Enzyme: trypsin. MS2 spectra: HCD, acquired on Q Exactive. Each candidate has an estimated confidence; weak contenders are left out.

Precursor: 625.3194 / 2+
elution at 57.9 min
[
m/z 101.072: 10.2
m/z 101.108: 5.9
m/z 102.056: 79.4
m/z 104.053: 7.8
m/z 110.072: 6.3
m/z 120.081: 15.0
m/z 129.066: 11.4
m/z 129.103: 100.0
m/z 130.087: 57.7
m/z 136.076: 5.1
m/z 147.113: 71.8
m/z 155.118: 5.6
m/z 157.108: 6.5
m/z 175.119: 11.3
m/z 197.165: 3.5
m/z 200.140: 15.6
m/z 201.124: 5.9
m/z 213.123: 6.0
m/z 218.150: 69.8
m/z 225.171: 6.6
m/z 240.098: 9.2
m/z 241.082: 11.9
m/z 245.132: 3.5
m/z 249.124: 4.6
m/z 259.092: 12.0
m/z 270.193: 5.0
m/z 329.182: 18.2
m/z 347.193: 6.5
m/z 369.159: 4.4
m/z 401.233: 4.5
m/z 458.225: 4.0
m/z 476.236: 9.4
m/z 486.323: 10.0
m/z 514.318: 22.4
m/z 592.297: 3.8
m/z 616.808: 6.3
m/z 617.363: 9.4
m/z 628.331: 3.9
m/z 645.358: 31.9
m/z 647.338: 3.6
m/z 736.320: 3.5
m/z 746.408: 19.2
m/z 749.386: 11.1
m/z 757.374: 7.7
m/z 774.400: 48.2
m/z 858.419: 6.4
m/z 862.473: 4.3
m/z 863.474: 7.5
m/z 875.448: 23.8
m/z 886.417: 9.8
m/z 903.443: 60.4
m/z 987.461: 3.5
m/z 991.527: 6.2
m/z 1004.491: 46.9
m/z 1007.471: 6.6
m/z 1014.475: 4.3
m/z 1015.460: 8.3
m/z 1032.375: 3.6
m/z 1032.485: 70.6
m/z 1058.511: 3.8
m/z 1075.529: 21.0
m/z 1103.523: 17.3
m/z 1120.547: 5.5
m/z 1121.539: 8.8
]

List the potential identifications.
1) RIMLMEEEAK - 0.99

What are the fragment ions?
- 147.11: y1
- 218.15: y2
- 347.19: y3
- 476.24: y4
- 736.32: y6
- 270.19: b2
- 401.23: b3
- 514.32: b4
- 645.36: b5
- 774.40: b6
- 903.44: b7
- 1032.49: b8
- 1103.52: b9
- 129.10: y1-H2O
- 130.09: y1-NH3
- 200.14: y2-H2O
- 201.12: y2-NH3
- 329.18: y3-H2O
- 458.23: y4-H2O
- 628.33: b5-NH3
- 757.37: b6-NH3
- 886.42: b7-NH3
- 1014.48: b8-H2O
- 1015.46: b8-NH3
- 486.32: a4
- 617.36: a5
- 746.41: a6
- 875.45: a7
- 1004.49: a8
- 1075.53: a9
- 616.81: parent-NH3^2+
- 241.08: int(EE-H2O)
- 245.13: int(IM)
- 259.09: int(EE)
- 101.11: K immonium
- 102.06: E immonium
- 104.05: M immonium

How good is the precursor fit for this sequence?
Theoretical m/z = 625.3176, thus error = +2.9 ppm.

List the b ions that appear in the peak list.
b2, b3, b4, b5, b6, b7, b8 and b9.

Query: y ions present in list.
y1, y2, y3, y4 and y6.